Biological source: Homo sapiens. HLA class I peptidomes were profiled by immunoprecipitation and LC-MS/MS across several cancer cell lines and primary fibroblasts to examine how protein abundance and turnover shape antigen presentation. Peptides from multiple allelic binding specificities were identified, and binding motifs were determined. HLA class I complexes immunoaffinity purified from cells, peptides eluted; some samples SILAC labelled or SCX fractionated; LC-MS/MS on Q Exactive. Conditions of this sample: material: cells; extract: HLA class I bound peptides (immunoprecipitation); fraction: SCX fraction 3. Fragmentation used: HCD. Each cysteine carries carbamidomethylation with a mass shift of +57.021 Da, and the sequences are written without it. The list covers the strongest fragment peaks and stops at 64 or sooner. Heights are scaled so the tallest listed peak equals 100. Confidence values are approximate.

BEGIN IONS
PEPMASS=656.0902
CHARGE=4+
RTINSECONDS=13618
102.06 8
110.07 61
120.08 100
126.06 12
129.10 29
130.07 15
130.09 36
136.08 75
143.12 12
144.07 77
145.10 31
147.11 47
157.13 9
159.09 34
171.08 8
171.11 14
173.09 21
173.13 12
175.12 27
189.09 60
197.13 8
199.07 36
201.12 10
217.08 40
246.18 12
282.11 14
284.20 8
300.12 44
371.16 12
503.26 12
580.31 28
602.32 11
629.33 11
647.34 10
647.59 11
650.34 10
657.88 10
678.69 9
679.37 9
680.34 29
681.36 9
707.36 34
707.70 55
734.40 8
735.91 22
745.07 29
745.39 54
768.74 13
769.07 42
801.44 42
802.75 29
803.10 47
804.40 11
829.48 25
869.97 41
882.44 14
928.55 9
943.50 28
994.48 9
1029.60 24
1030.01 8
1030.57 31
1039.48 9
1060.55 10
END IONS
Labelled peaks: 147.11: y1 +K, 246.18: y2 +V, 679.37: y13++, 735.91: y14++ +L, 801.44: y15++ +M, 869.97: y16++ +H, 580.31: y16+++, 943.50: y17++ +F, 629.33: y17+++, 1060.55: y19++ +SF, 707.36: y19+++, 745.07: y20+++ +L, 768.74: y21+++ +A, 217.08: b2 +DT, 129.10: y1-H2O, 130.09: y1-NH3, 199.07: b2-H2O, 300.12: b3-H2O, 371.16: b4-H2O, 189.09: a2, 145.10: internal TA-CO, 173.09: internal TA, 173.13: internal LS-CO, 201.12: internal LS, 102.06: Imm-E, 110.07: Imm-H, 120.08: Imm-F, 707.70: y19+++ M+1
Interpretation: DTTALSFFHMLNGAALRGEIETVK
Assignment confidence: high
PTMs: none | Formula: C116H185N31O36S | Precursor error: -0.1 ppm | Bond coverage: 11 of 23 | Protein match: Leucine-rich PPR motif-containing protein, mitochondrial (LRPPRC, P42704) | Protein positions: 783-806 | Observed mass: 2620.332 Da